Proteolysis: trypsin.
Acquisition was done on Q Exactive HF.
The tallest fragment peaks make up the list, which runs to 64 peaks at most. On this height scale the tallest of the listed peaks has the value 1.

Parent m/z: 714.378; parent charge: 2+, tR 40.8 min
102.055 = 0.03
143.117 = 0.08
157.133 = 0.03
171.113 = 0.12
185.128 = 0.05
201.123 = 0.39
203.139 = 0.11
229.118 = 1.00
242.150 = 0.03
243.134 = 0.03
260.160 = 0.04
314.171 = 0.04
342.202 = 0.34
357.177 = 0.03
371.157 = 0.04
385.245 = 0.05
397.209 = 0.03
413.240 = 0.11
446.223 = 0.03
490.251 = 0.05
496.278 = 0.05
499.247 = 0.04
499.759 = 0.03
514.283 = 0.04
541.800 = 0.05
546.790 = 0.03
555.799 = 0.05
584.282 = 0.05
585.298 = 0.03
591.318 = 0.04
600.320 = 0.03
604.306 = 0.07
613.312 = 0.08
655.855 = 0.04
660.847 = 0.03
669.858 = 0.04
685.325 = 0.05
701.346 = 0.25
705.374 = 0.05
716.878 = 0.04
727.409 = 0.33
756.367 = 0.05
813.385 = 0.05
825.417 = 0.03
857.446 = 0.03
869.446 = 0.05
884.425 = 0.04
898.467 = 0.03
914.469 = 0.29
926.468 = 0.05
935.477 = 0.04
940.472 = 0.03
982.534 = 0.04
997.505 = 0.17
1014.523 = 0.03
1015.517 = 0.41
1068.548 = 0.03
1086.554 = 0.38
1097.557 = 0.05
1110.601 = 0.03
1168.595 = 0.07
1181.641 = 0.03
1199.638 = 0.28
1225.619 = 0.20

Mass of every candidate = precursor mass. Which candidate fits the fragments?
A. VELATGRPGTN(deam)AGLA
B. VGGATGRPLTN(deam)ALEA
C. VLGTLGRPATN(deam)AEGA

A
Tally of matched b and y ions: 21 for A, 1 for B and 1 for C.

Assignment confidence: very high
Identified fragments: 229.118 is b2, 1015.517 is y11, 201.123 is a2, 1086.554 is y12, 342.202 is b3, 727.409 is b7, 914.469 is y10, 1199.638 is y13, 701.346 is y8, 1225.619 is b13, 997.505 is y11-H2O, 171.113 is internal GL, 413.240 is b4, 203.139 is y2, 613.312 is b13 2+, 143.117 is internal GL-CO, 1168.595 is b12, 604.306 is b13-H2O 2+, 1097.557 is b11, 185.128 is y2-H2O, 705.374 is precursor-H2O 2+, 385.245 is a4, 496.278 is b5-H2O, 982.534 is b10, 591.318 is y13-H2O 2+, 260.160 is y3, 314.171 is internal ELA, 669.858 is b14 2+, 371.157 is internal PGTN(deam), 514.283 is b5, 243.134 is internal EL, 857.446 is y9, 1068.548 is y12-H2O, 660.847 is b14-H2O 2+, 600.320 is y13 2+, 357.177 is internal N(deam)AGL, 446.223 is y5, 102.055 is imm E, 242.150 is y3-H2O